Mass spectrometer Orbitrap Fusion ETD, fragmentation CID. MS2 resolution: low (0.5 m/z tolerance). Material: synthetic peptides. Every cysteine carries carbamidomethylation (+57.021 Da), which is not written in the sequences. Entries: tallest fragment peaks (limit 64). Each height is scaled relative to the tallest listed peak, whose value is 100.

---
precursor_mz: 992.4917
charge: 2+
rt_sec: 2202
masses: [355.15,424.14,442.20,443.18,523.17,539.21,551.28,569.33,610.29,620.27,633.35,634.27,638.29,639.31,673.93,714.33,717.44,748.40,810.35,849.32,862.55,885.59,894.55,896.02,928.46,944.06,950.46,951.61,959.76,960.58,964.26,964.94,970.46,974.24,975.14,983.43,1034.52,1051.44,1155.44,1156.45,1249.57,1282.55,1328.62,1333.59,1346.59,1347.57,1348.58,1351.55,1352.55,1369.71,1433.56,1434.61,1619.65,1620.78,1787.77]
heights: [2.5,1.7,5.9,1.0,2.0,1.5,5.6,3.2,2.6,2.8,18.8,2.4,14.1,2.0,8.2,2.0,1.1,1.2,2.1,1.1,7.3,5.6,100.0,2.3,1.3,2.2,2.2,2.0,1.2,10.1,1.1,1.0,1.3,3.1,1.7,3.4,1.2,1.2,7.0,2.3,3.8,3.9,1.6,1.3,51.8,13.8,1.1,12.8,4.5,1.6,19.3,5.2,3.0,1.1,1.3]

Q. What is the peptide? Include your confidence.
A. PVPAWSPPTTTTDPM[Oxidation]LEK - confident, 99%

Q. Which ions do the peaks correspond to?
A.
- 523.17: a5
- 551.28: b5
- 610.29: a6
- 620.27: b6-H2O
- 633.35: y5
- 634.27: y5 isotope
- 638.29: b6
- 639.31: b6 isotope
- 673.93: y12^2
- 748.40: y6
- 810.35: y14^2
- 849.32: y7
- 885.59: y16-H2O^2
- 894.55: y16^2
- 944.06: y17^2
- 950.46: y8
- 983.43: p-H2O^2
- 1034.52: b10
- 1249.57: y11
- 1328.62: y12-H2O
- 1333.59: b13-H2O
- 1346.59: y12
- 1347.57: y12 isotope
- 1351.55: b13
- 1352.55: b13 isotope
- 1433.56: y13
- 1434.61: y13 isotope
- 1619.65: y14
- 1620.78: y14 isotope

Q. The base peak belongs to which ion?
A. m/z 894.55 is identified as y16^2, representing the last 16 residues (PAWSPPTTTTDPMLEK), charge 2+.

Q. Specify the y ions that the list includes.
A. y5, y6, y7, y8, y11, y12, y13, y14, y16 and y17.

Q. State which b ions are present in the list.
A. b5, b6, b10 and b13.